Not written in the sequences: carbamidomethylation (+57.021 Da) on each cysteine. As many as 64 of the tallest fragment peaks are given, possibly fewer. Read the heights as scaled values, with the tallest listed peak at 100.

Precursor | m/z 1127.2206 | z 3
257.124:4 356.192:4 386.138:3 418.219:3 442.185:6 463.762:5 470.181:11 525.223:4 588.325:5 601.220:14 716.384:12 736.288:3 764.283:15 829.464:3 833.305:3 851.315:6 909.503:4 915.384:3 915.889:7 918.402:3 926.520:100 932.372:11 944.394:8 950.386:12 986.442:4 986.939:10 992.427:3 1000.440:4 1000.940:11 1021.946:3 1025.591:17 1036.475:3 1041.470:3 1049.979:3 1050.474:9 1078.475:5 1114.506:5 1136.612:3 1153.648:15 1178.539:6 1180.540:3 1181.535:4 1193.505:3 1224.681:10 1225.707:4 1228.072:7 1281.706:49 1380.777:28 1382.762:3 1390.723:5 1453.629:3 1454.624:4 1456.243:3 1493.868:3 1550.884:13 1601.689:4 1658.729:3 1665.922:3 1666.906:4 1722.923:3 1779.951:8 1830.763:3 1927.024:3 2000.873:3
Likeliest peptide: GGSMHMYSVKNNFFGGN[Deamidated]GIVGAQVPIGAGLGWR - 75%
Peak annotations:
257.124: int GAQ
356.192: int VGAQ
418.219: y3
442.185: a5
463.762: y9^2
470.181: b5
588.325: y5
601.220: b6
716.384: y7
736.288: a7
764.283: b7
829.464: y8
833.305: b8-H2O
851.315: b8
909.503: y9-NH3
915.384: b17^2
915.889: b17^2 M+1
926.520: y9
932.372: b9-H2O
950.386: b9
1000.440: b19^2
1025.591: y10
1041.470: b20-NH3^2
1049.979: b20^2
1078.475: b10
1136.612: y11-NH3
1153.648: y11
1224.681: y12
1281.706: y13
1380.777: y14
1453.629: b13
1454.624: b13 M+1
1493.868: y15
1550.884: y16
1665.922: y17
1722.923: y18
1779.951: y19
1927.024: y20

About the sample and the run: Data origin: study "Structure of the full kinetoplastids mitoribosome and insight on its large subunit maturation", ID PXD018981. Organisms in this study: Leishmania tarentolae and Trypanosoma cruzi cruzi. The digesting enzyme was trypsin. The mass spectrometer used for acquisition was Q Exactive.